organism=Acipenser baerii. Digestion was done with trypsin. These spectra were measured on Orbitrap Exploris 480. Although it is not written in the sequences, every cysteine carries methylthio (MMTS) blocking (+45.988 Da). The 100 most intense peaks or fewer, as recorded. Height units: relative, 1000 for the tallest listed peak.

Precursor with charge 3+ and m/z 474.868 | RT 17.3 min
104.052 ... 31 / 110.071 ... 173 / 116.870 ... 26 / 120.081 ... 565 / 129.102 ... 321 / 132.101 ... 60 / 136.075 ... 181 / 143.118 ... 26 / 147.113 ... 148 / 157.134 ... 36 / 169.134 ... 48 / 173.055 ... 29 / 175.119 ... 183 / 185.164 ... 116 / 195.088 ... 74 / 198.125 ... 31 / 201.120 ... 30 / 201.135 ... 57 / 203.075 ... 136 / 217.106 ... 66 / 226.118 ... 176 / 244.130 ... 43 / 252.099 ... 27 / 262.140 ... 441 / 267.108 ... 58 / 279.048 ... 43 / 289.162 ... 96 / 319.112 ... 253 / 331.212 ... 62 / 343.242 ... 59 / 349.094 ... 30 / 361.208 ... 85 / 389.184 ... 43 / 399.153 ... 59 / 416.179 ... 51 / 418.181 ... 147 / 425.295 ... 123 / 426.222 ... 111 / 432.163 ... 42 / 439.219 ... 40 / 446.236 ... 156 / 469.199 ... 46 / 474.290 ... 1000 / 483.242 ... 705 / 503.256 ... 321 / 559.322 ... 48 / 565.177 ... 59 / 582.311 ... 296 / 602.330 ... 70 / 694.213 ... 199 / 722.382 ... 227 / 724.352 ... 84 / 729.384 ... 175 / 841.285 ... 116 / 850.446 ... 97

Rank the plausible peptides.
1. KGDDCEFVGHNR - secure, 99%

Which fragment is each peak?
175.119 y1, 289.162 y2, 426.222 y3, 483.242 y4, 582.311 y5, 729.384 y6, 416.179 b4, 565.177 b5, 694.213 b6, 841.285 b7, 399.153 b4-NH3, 173.055 internal GD, 195.088 internal GH, 279.048 internal CE, 110.071 imm. H, 120.081 imm. F

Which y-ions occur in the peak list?
y1, y2, y3, y4, y5 and y6.

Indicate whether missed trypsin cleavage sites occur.
The peptide has 1, after K1.